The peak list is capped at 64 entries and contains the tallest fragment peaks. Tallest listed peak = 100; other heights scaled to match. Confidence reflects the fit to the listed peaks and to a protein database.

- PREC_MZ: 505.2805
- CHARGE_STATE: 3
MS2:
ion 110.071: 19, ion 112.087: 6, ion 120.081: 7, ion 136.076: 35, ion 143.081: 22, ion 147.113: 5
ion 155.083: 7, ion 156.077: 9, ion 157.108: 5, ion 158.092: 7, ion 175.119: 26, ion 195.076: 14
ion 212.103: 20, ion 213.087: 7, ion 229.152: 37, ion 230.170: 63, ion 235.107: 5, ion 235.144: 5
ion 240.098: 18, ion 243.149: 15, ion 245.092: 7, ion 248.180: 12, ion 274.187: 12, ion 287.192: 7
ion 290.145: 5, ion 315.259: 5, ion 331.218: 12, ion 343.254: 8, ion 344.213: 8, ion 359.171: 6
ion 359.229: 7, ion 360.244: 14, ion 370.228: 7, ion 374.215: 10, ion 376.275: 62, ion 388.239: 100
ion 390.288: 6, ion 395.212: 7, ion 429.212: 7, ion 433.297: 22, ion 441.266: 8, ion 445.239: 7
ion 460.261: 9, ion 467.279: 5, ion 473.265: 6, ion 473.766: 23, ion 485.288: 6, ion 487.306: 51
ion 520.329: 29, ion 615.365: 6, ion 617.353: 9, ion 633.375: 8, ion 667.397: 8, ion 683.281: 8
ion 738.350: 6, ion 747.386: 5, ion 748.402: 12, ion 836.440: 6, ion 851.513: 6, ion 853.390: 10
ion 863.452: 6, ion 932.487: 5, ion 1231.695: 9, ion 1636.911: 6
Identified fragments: 376.275 [y1], 633.375 [y3], 748.402 [y4], 932.487 [y6], 287.192 [b1], 388.239 [b2], 485.288 [b3], 487.306 [y2-H2O], 615.365 [y3-H2O], 370.228 [b2-H2O], 467.279 [b3-H2O], 863.452 [b7-H2O], 360.244 [a2], 230.170 [intact tag]
Peptide call: (+229.16)-GTPPPSDQEK(+229.16)
Assignment confidence: 99%
Modified residues: a TMT 6/10/11-plex tag on the N-terminus and a TMT 6/10/11-plex tag on K10
Elemental formula: C60[13C]8H110N14[15N]2O22
Calculated mass: 1512.8190 Da
Mass error: +0.5 ppm
Bond coverage: 7 of 9
From protein: Serine beta-lactamase-like protein LACTB, mitochondrial (Lactb, Q9EP89)
Residues: 242-251

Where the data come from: Origin (species): Mus musculus. Recorded for this sample: material: liver; mixed tmt channels: wild type and ob/ob liver. The peptides result from digestion with trypsin. The experiment used Orbitrap Astral as its mass spectrometer. The peak lists were processed by MaxQuant, which moves fragments of known charge to their 1+ m/z.